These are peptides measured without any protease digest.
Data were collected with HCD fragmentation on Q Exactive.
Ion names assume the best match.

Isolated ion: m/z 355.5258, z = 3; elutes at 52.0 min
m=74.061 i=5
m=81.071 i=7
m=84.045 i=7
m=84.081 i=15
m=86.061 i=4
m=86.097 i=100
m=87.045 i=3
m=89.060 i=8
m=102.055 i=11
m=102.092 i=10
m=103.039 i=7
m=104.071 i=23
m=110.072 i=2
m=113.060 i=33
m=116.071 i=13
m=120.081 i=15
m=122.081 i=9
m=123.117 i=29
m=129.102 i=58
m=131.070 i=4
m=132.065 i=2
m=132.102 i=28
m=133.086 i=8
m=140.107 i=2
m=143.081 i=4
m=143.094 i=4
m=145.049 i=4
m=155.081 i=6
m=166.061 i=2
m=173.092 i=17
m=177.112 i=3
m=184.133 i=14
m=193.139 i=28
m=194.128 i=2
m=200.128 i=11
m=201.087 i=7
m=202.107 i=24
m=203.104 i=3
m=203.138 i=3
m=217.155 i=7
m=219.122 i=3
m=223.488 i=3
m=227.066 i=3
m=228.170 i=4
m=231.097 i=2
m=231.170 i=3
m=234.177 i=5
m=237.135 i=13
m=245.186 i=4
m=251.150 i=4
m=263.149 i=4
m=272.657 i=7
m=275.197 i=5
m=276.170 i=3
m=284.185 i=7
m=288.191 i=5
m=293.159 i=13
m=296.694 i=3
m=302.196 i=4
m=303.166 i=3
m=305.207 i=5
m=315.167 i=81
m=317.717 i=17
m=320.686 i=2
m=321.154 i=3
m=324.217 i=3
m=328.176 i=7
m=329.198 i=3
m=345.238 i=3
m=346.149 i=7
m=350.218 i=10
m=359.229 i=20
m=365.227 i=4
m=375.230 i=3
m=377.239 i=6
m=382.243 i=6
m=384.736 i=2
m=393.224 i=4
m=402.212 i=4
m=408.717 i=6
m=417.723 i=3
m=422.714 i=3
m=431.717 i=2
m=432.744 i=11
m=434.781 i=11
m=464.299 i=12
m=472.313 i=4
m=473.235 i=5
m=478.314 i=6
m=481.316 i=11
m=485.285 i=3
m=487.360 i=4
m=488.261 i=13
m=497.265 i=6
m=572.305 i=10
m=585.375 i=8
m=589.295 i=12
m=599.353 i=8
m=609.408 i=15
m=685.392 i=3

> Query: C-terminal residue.
L/I = leucine or isoleucine.

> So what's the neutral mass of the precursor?
Computed: 1063.556 Da. Method: (m/z − 1.00728) × 3.

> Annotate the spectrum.
84.05: imm. E-H2O
84.08: imm. K-NH3
86.10: imm. L/I
102.06: imm. E
120.08: imm. F
132.10: y_1
173.09: a_2
201.09: b_2
231.17: y_2
317.72: y_5++
375.23: y_6++
432.74: y_7++
487.36: y_4
488.26: y_8-H2O++
497.27: y_8++

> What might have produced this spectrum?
{"AEDDFKKVL": "99%"}

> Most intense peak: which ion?
m/z 86.097 is labelled imm. L/I, which refers to the immonium ion of leucine or isoleucine.

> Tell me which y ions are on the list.
y1, y2, y4, y5, y6, y7 and y8.